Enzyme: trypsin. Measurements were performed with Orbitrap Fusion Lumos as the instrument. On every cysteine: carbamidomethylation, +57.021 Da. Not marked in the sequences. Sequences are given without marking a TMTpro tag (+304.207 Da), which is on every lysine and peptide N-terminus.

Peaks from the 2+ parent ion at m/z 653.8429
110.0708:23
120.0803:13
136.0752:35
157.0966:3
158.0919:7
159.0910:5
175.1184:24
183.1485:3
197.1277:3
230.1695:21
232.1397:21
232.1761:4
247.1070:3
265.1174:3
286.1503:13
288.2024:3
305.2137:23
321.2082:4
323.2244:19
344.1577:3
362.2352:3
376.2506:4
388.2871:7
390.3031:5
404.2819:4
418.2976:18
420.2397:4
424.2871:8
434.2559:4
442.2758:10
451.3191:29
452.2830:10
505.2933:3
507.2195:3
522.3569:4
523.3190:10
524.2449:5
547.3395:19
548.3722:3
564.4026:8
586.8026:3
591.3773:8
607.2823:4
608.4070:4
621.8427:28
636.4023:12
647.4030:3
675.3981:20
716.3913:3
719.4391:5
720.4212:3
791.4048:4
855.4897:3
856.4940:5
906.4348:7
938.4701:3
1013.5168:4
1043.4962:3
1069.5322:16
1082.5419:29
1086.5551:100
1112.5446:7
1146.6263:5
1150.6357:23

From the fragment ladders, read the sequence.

The precursor m/z of 653.8429 at charge 2+ translates to a neutral mass of 1305.671 Da.

y ladder from the C-terminus, baseline water + proton = 19.018:
y1 175.1184: +156.1006 = R
y2 232.1397: +57.0213 = G
y4 524.2449: +292.1052 = perhaps E + Y (order unknown)
The last y ion falls 782.43 short of MH+, which corresponds to an unread stretch

b series, N-terminal residue first, counted from a proton (1.007):
b1 452.2830: +451.2757 = F with the terminal +304.21
b2 523.3190: +71.0360 = A
b3 636.4023: +113.0833 = L/I

Between the cleavages of b 636.4023 and y 524.2449, by the precursor mass: 147.04 = M(+15.99)

Together the steps give FALM(ox)(292.1052 Da)GR, with each open stretch written as its mass. L is written for L/I.

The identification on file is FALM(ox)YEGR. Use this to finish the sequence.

292.1052 = YE (calculated 292.106)
Calculated mass 1305.671 Da; observed 1305.671 Da.

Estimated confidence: firm
Ion assignments: 136.0752: imm(Y), 621.8427: precursor-CH4SO++, 175.1184: y1+, 305.2137: intact tag, 232.1397: y2+, 120.0803: imm(F), 636.4023: b3+, 523.3190: b2+, 452.2830: b1+, 424.2871: a1+, 158.0919: y1-NH3+, 719.4391: b4-CH4SO+, 524.2449: y4+, 607.2823: y5-CH4SO+, 791.4048: y7-CH4SO+, 608.4070: a3+, 507.2195: y4-NH3+, 344.1577: y3-NH3+